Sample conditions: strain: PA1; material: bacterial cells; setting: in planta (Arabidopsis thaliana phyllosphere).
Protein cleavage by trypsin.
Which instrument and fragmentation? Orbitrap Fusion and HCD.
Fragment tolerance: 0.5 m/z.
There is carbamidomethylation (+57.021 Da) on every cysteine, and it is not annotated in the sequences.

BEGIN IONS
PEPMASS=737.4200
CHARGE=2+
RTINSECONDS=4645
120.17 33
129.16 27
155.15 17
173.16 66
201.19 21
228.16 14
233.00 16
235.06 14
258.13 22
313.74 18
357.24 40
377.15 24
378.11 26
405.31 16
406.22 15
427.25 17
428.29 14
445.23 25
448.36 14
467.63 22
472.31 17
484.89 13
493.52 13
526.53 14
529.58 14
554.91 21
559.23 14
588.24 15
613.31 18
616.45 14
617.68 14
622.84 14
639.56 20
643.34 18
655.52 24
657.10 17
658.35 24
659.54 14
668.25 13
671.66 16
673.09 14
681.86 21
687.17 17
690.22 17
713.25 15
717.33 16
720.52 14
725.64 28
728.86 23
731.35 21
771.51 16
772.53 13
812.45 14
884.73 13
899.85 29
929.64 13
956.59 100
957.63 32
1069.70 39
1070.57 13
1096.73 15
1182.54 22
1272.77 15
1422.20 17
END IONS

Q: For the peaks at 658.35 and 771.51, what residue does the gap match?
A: Delta = 113.16; match: leucine or isoleucine (L/I) (residue mass 113.08).

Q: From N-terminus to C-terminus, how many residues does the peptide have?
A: 14 residues long.

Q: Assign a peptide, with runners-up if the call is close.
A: LGSFLGQLTEAPIK (high, 99%)

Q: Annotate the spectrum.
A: immonium F at 120.17, y1-18 at 129.16, b3 at 258.13, y3 at 357.24, a4 or y7-18^2+ at 377.15, b4 at 405.31, y4 at 428.29, y6 at 658.35, y7 at 771.51, y9 at 956.59, y9 isotope at 957.63, y10 at 1069.70, y10 isotope at 1070.57

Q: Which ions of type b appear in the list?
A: b3 and b4.

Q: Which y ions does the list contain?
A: y3, y4, y6, y7, y9 and y10.